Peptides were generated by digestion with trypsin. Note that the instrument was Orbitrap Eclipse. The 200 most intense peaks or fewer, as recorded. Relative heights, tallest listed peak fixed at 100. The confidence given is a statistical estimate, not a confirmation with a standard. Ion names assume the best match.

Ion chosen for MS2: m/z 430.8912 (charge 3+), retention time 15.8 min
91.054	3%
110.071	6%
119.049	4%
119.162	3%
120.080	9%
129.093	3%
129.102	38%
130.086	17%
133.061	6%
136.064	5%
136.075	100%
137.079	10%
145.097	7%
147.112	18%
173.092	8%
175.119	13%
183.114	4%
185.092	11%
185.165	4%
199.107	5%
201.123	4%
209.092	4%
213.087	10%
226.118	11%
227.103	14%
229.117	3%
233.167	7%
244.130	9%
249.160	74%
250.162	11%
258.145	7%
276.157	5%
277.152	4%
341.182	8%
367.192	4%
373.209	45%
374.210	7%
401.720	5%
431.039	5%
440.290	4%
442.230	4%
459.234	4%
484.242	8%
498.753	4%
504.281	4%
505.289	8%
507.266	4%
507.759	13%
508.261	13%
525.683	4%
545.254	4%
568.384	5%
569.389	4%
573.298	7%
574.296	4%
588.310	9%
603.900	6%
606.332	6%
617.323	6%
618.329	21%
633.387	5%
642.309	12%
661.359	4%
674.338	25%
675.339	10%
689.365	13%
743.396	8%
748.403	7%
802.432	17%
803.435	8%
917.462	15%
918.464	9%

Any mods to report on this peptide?
No.

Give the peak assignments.
147.112 y1+ +K, 276.157 y2+ +E, 373.209 y3+ +P, 674.338 y6+ +TAE, 802.432 y7+ +K, 401.720 y7++, 917.462 y8+ +D, 459.234 y8++, 507.759 y9++ +P, 277.152 b2+ +YI, 617.323 b5+ +PDK, 508.261 b9++, 129.102 y1-H2O+, 130.086 y1-NH3+, 258.145 y2-H2O+, 484.242 y4-H2O+, 498.753 y9-H2O++, 249.160 a2+, 145.097 TA-CO internal, 173.092 TA internal, 185.092 PD-CO internal, 199.107 EP-CO internal, 209.092 EP-H2O internal, 213.087 PD internal, 227.103 EP internal, 244.130 DK internal, 341.182 PDK internal, 442.230 PDKT internal, 642.309 PDKTAE internal, 136.075 imm. Y, 137.079 imm. Y M+1, 250.162 a2+ M+1, 374.210 y3+ M+1, 675.339 y6+ M+1, 803.435 y7+ M+1, 918.464 y8+ M+1

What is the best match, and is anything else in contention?
YIPDKTAEPEK, probability 99%

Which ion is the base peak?
The peak at m/z 136.075 belongs to imm. Y, i.e. the immonium ion of tyrosine.